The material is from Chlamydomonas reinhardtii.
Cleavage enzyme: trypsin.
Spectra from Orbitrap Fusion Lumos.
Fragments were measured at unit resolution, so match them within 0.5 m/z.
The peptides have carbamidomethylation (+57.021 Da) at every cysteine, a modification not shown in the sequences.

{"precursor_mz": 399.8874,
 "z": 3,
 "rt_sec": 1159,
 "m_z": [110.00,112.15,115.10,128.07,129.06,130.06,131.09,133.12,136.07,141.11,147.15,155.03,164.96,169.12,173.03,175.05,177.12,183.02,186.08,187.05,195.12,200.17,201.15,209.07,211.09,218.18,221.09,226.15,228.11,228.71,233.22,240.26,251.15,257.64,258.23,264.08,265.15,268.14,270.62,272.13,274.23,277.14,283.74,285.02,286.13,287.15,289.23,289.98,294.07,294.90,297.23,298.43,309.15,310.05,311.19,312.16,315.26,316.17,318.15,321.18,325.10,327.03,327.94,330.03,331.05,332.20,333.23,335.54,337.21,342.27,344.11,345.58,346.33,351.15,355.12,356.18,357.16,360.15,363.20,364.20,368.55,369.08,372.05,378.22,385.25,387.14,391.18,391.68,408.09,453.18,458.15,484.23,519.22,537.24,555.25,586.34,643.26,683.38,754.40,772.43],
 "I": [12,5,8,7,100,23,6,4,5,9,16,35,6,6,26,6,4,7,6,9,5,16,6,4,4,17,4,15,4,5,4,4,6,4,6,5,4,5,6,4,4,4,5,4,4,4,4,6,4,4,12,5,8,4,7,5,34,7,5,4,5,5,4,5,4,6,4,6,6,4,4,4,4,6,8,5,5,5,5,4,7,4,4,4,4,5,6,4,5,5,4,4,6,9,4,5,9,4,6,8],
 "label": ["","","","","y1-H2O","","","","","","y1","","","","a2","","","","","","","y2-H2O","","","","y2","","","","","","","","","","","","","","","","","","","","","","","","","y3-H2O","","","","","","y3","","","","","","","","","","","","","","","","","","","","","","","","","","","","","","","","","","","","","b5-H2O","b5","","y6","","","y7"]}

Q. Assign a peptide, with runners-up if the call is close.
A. EAPKEEAKPAK, 0.99

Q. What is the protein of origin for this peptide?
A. Hyaluronan/mRNA-binding protein domain-containing protein (CHLRE_09g393358v5, A8J087), residues 31 to 41.

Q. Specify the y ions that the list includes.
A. y1, y2, y3, y6 and y7.